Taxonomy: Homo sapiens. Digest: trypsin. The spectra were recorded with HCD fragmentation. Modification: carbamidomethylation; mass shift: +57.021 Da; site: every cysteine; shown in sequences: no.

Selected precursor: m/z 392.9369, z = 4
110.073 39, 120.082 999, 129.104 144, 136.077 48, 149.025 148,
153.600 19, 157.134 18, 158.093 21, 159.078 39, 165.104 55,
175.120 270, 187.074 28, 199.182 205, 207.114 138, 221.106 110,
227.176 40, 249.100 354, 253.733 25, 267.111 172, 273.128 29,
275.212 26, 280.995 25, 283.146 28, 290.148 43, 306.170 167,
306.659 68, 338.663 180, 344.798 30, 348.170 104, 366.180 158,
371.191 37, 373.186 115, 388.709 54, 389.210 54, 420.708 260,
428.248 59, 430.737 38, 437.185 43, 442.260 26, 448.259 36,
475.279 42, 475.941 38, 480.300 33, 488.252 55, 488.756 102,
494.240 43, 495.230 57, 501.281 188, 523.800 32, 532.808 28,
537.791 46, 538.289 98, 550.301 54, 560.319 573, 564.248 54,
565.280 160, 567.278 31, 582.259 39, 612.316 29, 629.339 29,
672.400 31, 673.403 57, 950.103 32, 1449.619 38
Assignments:
mz,ion
175.120,y1 +R
290.148,y2 +D
437.185,y3 +M[Oxidation]
565.280,y4 +K
283.146,y4 2+
420.708,y6 2+ +FQ
494.240,y7 2+ +F
267.111,b2 +EH
366.180,b3 +V
582.259,b5 +ES
158.093,y1-NH3
373.186,y3-CH4SO
501.281,y4-CH4SO
629.339,y5-CH4SO
338.663,y5-NH3 2+
388.709,y6-CH4SO 2+
249.100,b2-H2O
348.170,b3-H2O
564.248,b5-H2O
110.073,imm H
120.082,imm F
389.210,y6-CH4SO 2+ iso1
Proposed peptide: EHVESFFQKM[Oxidation]DR
How sure: 0.99
Modified residues: oxidation on M10
Monoisotopic mass: 1567.7089 Da
Mass error: +6.1 ppm
Intensity explained: 54%
Bond coverage: 8 of 11
Protein: A-type potassium channel modulatory protein KCNIP2 (KCNIP2, Q9NS61)
Position in protein: 227-238